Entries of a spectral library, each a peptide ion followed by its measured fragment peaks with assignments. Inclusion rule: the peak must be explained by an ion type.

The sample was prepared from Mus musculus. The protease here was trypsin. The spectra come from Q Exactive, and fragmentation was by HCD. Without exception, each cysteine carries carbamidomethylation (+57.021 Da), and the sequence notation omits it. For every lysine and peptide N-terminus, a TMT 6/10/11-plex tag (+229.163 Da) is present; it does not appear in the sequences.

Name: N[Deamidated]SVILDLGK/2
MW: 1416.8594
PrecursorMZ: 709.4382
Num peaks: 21
230.170 42 intact tag
300.192 2 int(SVI)
342.203 2 int(ILD)
345.197 100 b1
376.276 11 y1
432.229 10 b2
433.298 18 y2
503.304 6 a3
513.289 2 b3-H2O
531.298 11 b3
546.382 37 y3
616.387 4 a4
644.381 10 b4
661.408 11 y4
700.433 2 precursor-H2O^2
757.467 4 b5
774.492 7 y5
872.492 14 b6
887.577 5 y6
985.579 2 b7
1073.677 18 y8
Certainty: 0.99